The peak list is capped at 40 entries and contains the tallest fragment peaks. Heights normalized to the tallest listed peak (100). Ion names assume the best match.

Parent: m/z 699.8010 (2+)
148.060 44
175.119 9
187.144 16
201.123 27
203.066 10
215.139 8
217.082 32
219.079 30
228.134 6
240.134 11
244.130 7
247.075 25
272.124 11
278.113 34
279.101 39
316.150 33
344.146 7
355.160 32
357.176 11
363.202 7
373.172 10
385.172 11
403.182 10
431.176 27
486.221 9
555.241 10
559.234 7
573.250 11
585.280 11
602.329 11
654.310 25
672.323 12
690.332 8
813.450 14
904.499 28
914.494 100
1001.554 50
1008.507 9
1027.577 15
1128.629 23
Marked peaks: 148.06 = y(1), 203.07 = b(2), 279.10 = y(2), 316.15 = b(3), 344.15 = int. EVD, 385.17 = b(4)-H2O, 403.18 = b(4), 431.18 = int. SEVD, 573.25 = b(6)-H2O, 672.32 = b(7)-H2O, 690.33 = b(7)
Proposed peptide: SDISSTVSEVDME, 99%
Modified residues: none; Calculated monoisotopic mass: 1397.5868 Da; Matched intensity: 27%; Bonds covered: 6 of 12; Protein match: Pre-rRNA-processing protein TSR1 homolog (Tsr1, Q5SWD9); Residues: 791-803; Precursor neutral mass: 1397.587 Da

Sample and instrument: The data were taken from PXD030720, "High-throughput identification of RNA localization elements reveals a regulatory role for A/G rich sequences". The origin of the sample is Mus musculus. Sample conditions: material: RNA pull-down eluate from differentiated neuronal cell lysate; extract: desthiobiotinylated RNA affinity purification. For digestion, trypsin was used. Instrument: Q Exactive HF. The peak lists were processed by MaxQuant, which moves fragments of known charge to their 1+ m/z.